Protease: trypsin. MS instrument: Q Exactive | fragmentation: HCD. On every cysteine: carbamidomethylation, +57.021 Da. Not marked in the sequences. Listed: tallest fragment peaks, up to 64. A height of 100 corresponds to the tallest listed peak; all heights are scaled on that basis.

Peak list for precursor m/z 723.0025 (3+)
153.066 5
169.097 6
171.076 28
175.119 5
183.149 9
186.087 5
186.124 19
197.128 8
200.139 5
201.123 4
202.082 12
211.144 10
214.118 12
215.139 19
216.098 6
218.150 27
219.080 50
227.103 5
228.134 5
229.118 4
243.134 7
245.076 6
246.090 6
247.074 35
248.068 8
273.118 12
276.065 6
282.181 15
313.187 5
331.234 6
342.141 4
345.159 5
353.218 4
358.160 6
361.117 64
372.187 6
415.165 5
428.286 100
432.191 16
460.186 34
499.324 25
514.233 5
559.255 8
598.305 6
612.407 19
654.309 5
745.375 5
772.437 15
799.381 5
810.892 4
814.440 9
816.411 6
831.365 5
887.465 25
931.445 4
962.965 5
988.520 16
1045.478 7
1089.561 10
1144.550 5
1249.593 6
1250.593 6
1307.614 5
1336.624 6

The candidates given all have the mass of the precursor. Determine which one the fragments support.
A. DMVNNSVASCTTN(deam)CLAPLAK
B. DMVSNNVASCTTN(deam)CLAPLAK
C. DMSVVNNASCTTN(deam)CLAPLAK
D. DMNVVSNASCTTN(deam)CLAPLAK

D = DMNVVSNASCTTN(deam)CLAPLAK. For the b and y ions, the match counts are 14 for A, 14 for B, 13 for C and 16 for D.

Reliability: high, 99%
Peak annotations: int. AP = 169.097, int. PL-CO = 183.149, int. NA = 186.087, int. NV-CO = 186.124, y(2)-H2O = 200.139, y(2)-NH3 = 201.123, int. SN = 202.082, int. PL = 211.144, int. NV = 214.118, y(2) = 218.150, a(2) = 219.080, int. MN = 246.090, b(2) = 247.074, int. SC = 248.068, int. SNA = 273.118, int. N(deam)C = 276.065, int. LAP = 282.181, int. NVV = 313.187, y(3) = 331.234, int. MNV = 345.159, int. APLA = 353.218, b(3) = 361.117, int. VSNA = 372.187, y(4) = 428.286, a(4) = 432.191, b(4) = 460.186, y(5) = 499.324, b(5) = 559.255, y(6) = 612.407, y(7) = 772.437, b(8) = 831.365, y(8) = 887.465, y(9) = 988.520, y(10) = 1089.561, y(11) = 1249.593, y(11) isotope = 1250.593, y(12) = 1336.624